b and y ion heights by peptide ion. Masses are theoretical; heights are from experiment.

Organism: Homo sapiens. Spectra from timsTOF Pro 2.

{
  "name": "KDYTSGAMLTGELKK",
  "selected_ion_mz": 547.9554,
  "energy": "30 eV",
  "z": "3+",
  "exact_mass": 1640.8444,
  "peakList": {"244.129": [197, "b(2)"],"275.208": [147, "y(2)"],"298.140": [262, "b(5) 2+"],"338.205": [254, "y(6) 2+"],"362.169": [270, "b(7) 2+"],"388.292": [102, "y(3)"],"394.747": [233, "y(7) 2+"],"460.268": [295, "y(8) 2+"],"508.240": [188, "b(4)"],"517.334": [53, "y(4)"],"524.297": [246, "y(10) 2+"],"534.755": [119, "b(10) 2+"],"574.356": [553, "y(5)"],"595.272": [119, "b(5)"],"652.294": [184, "b(6)"],"675.404": [999, "y(6)"],"684.329": [213, "b(13) 2+"],"723.331": [581, "b(7)"],"748.377": [209, "b(14) 2+"],"788.488": [274, "y(7)"],"854.371": [381, "b(8)"],"919.528": [135, "y(8)"],"967.455": [184, "b(9)"],"990.565": [303, "y(9)"],"1047.587": [49, "y(10)"],"1134.619": [41, "y(11)"]}
}

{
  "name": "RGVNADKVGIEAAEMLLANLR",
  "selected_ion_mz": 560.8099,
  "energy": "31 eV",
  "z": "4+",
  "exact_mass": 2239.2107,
  "peakList": {"313.198": [94, "b(3)"],"371.204": [886, "b(7) 2+"],"402.246": [104, "y(3)"],"420.738": [94, "b(8) 2+"],"427.241": [217, "b(4)"],"473.283": [773, "y(4)"],"498.278": [104, "b(5)"],"505.791": [198, "b(10) 2+"],"570.312": [650, "b(11) 2+"],"586.367": [999, "y(5)"],"605.831": [443, "b(12) 2+"],"613.305": [584, "b(6)"],"699.451": [311, "y(6)"],"705.870": [443, "b(14) 2+"],"741.400": [490, "b(7)"],"771.391": [217, "b(15) 2+"],"814.464": [679, "y(15) 2+"],"830.492": [245, "y(7)"],"840.469": [358, "b(8)"],"897.490": [104, "b(9)"],"959.534": [264, "y(8)"],"1010.574": [113, "b(10)"],"1139.617": [217, "b(11)"],"1210.654": [283, "b(12)"]}
}

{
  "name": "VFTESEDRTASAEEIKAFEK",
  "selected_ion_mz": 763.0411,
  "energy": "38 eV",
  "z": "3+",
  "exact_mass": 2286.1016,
  "peakList": {"247.144": [461, "b(2)"],"368.224": [551, "y(6) 2+"],"423.224": [282, "y(3)"],"482.722": [435, "b(8) 2+"],"494.261": [423, "y(4)"],"532.785": [359, "y(9) 2+"],"564.266": [960, "b(5)"],"576.301": [577, "y(10) 2+"],"611.819": [717, "y(11) 2+"],"622.356": [307, "y(5)"],"735.440": [577, "y(6)"],"740.394": [999, "y(13) 2+"],"797.907": [166, "y(14) 2+"],"833.384": [948, "b(15) 2+"],"862.429": [589, "y(15) 2+"],"864.483": [397, "y(7)"],"897.431": [845, "b(16) 2+"],"905.945": [423, "y(16) 2+"],"970.466": [858, "y(17) 2+"],"993.525": [295, "y(8)"],"1020.990": [819, "y(18) 2+"],"1094.524": [819, "y(19) 2+"],"1136.522": [743, "b(10)"],"1151.594": [333, "y(10)"]}
}

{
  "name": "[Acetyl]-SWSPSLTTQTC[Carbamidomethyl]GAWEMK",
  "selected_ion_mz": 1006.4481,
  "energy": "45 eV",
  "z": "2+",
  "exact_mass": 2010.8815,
  "peakList": {"278.153": [740, "y(2)"],"316.129": [517, "b(2)"],"403.161": [705, "b(3)"],"407.196": [999, "y(3)"],"587.246": [529, "b(5)"],"593.275": [329, "y(4)"],"664.312": [835, "y(5)"],"721.334": [681, "y(6)"],"801.378": [681, "b(7)"],"881.364": [294, "y(7)"],"902.425": [141, "b(8)"],"982.412": [764, "y(8)"],"1110.471": [294, "y(9)"],"1131.532": [505, "b(10)"],"1211.518": [694, "y(10)"],"1291.562": [259, "b(11)"],"1312.566": [846, "y(11)"],"1419.621": [129, "b(13)"],"1425.650": [129, "y(12)"],"1512.682": [270, "y(13)"],"1609.735": [282, "y(14)"],"1696.767": [270, "y(15)"]}
}

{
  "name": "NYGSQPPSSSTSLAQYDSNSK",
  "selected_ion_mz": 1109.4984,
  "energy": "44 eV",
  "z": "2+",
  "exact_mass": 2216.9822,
  "peakList": {"278.114": [913, "b(2)"],"335.135": [614, "b(3)"],"348.188": [385, "y(3)"],"422.167": [999, "b(4)"],"435.220": [842, "y(4)"],"550.226": [956, "b(5)"],"550.247": [328, "y(5)"],"713.310": [342, "y(6)"],"831.363": [500, "b(8)"],"841.369": [885, "y(7)"],"912.406": [785, "y(8)"],"1025.490": [143, "y(9)"],"1106.475": [285, "b(11)"],"1213.570": [314, "y(11)"],"1300.602": [157, "y(12)"],"1306.591": [614, "b(13)"],"1377.628": [185, "b(14)"],"1387.634": [328, "y(13)"],"1571.718": [542, "y(15)"],"1668.750": [357, "b(16)"],"1668.771": [157, "y(16)"]}
}

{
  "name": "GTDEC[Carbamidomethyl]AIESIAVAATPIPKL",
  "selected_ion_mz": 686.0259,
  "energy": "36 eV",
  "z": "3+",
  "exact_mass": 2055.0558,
  "peakList": {"357.250": [999, "y(3)"],"403.146": [120, "b(4)"],"668.434": [132, "y(6)"],"1489.684": [265, "b(15)"]}
}

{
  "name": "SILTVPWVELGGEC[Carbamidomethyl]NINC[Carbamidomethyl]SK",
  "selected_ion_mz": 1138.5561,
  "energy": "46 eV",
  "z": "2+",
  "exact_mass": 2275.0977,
  "peakList": {"314.207": [239, "b(3)"],"394.175": [141, "y(3)"],"415.255": [472, "b(4)"],"508.218": [343, "y(4)"],"514.324": [999, "b(5)"],"611.376": [362, "b(6)"],"735.345": [165, "y(6)"],"797.456": [221, "b(7)"],"895.376": [282, "y(7)"],"1024.419": [264, "y(8)"],"1081.440": [405, "y(9)"],"1138.462": [86, "y(10)"],"1138.651": [153, "b(10)"],"1195.672": [86, "b(11)"],"1251.546": [159, "y(11)"],"1380.588": [300, "y(12)"],"1479.657": [184, "y(13)"]}
}

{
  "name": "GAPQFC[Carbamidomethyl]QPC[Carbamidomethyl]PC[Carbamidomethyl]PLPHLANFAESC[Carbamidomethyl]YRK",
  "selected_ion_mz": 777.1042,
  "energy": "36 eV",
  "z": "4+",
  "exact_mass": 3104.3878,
  "peakList": {"457.213": [523, "y(7) 2+"],"501.246": [314, "b(5)"],"661.276": [780, "b(6)"],"679.830": [542, "y(11) 2+"],"789.335": [542, "b(7)"],"796.886": [323, "y(13) 2+"],"842.383": [599, "y(6)"],"886.388": [266, "b(8)"],"901.954": [209, "y(15) 2+"],"981.969": [999, "y(16) 2+"],"1030.496": [476, "y(17) 2+"],"1159.037": [580, "y(19) 2+"],"1592.764": [457, "y(13)"]}
}